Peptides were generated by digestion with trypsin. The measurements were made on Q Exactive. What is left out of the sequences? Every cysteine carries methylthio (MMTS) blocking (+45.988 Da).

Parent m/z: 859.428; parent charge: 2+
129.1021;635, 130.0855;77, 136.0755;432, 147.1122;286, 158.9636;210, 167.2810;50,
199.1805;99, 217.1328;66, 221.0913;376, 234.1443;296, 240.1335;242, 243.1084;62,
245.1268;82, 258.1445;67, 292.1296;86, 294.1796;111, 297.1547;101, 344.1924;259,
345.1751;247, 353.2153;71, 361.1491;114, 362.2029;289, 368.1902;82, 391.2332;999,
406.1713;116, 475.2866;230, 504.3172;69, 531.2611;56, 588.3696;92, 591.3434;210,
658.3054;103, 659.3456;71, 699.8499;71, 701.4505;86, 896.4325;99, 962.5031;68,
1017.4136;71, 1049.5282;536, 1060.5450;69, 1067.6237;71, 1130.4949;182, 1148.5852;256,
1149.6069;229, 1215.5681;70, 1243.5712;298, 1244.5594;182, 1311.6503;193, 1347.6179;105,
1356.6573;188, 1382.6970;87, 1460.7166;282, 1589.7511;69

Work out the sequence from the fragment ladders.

With a charge of 2+, the precursor at m/z 859.428 amounts to 1716.841 Da as a neutral molecule.

The y ions, taken from the C-terminus, build up from water plus a proton (19.018):
y1 147.1122: +128.0944 = K
y2 234.1443: +87.0321 = S
y3 362.2029: +128.0586 = Q
y4 475.2866: +113.0837 = L/I
y5 588.3696: +113.0830 = L/I
y6 701.4505: +113.0809 = L/I
y? 1060.5450: +359.0945 = an unread stretch
y? 1347.6179: +287.0729 = an unread stretch
y? 1460.7166: +113.0987 = L/I
y? 1589.7511: +129.0345 = E
End of the y ladder to MH+: 128.10 = K

b series, read from the N-terminus, beginning at a proton (1.007):
b2 258.1445: +257.1372 = a gap (could be E + K, or R + T, in either order)
b? 658.3054: +400.1609 = an unread stretch
b? 1017.4136: +359.1082 = an unread stretch
b? 1130.4949: +113.0813 = L/I
b? 1243.5712: +113.0763 = L/I
b? 1356.6573: +113.0861 = L/I
Interval from the last b ion to the full peptide (MH+ less H2O): 343.18 = an unread stretch

From these steps alone: KEL{287.0729}{359.1082}LLLQSK. I and L are not distinguished.

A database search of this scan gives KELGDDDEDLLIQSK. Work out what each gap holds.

Gap 287.0729 -> GDD (287.075)
Gap 359.1082 -> DED (359.096)
Whole peptide: calculated 1716.842 Da, measured 1716.841.

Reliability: high, 99%
Matched peaks: 147.1122 -> y1 | 234.1443 -> y2 | 362.2029 -> y3 | 475.2866 -> y4 | 588.3696 -> y5 | 701.4505 -> y6 | 1060.5450 -> y9 | 1347.6179 -> y12 | 1460.7166 -> y13 | 1589.7511 -> y14 | 258.1445 -> b2 | 658.3054 -> b6 | 1017.4136 -> b9 | 1130.4949 -> b10 | 1243.5712 -> b11 | 1356.6573 -> b12 | 129.1021 -> y1-18 | 130.0855 -> y1-17 | 344.1924 -> y3-18 | 345.1751 -> y3-17 | 240.1335 -> b2-18 | 353.2153 -> b3-18 | 1215.5681 -> a11